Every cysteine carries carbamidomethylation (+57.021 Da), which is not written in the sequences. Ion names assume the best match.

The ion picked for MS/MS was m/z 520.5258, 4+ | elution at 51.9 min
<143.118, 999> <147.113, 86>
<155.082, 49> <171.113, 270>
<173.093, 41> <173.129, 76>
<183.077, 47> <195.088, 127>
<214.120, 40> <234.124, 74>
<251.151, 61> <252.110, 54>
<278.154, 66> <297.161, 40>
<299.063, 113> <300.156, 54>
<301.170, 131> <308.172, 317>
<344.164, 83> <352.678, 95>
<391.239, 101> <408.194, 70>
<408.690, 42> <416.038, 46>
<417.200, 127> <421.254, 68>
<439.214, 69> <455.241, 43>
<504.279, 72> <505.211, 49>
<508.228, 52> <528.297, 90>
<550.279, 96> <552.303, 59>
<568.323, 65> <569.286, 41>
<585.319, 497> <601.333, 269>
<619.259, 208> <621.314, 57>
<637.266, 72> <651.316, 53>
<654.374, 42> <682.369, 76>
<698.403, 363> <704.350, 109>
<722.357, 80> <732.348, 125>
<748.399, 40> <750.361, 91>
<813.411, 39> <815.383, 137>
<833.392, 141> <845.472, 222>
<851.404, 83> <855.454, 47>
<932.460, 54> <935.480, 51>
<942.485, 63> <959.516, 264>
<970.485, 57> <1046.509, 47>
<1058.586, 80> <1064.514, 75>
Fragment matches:
a2: 143.118
y1: 147.113
b2: 171.113
GH internal: 195.088
VN internal: 214.120
HL internal: 251.151
HN internal: 252.110
y2: 278.154
b3: 300.156
LGH internal: 308.172
y3: 391.239
LGHL internal: 421.254
GHLM internal: 439.214
FLGH internal: 455.241
y4: 528.297
y5: 585.319
y6: 698.403
y7: 845.472
y8-NH3: 942.485
y8: 959.516
y9: 1058.586
Suggested sequence: GLEAGQHNITVNFLGHLMK - very strong
Molecular formula: C92H147N27O26S; Monoisotopic mass: 2078.0731 Da; Intensity explained: 53%

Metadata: The sample was sourced from Fusarium graminearum. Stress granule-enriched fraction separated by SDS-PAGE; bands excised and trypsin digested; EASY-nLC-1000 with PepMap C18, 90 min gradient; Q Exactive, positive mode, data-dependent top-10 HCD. Sample conditions: extract: stress granule-enriched fraction. Protein digestion was performed with trypsin. What were the spectra measured on? Q Exactive.